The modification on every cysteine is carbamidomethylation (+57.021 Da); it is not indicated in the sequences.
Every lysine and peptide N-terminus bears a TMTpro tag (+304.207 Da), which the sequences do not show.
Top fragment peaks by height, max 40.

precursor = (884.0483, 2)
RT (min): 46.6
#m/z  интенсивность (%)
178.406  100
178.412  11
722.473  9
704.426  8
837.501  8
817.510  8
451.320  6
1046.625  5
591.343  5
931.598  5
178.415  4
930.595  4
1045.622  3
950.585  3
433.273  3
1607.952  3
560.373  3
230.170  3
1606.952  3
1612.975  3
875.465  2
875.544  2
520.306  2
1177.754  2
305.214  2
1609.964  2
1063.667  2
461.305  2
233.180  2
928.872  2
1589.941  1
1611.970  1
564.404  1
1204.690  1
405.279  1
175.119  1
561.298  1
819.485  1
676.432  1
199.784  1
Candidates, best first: {"QSALLIN(+0.98)GTLK": 0.99}
Modified residues: deamidation on N7; Formula: C67[13C]14H141N15[15N]4O23; Calculated mass: 1766.0799 Da; Mass error: +1.2 ppm; Matched intensity: 30%; Backbone bonds with an ion: 9 of 10; From protein: SWI/SNF-related matrix-associated actin-dependent regulator of chromatin subfamily A member 2 (SMARCA2, P51531); Observed mass: 1766.082 Da; Residues whose order the peaks leave open: G8-T9
Annotated peaks:
ion	m/z
tag ion	305.214
a1	405.279
b1	433.273
y1	451.320
b2	520.306
y2	564.404
b3	591.343
a4	676.432
b4	704.426
y4	722.473
b5	817.510
y5-H2O	819.485
y5	837.501
b6	930.595
y6	950.585
b7	1045.622
y7	1063.667

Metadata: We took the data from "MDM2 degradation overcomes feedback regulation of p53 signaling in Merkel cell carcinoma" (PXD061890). The sample under study is from Homo sapiens. Digest: trypsin. Measured on Orbitrap Fusion Lumos (HCD).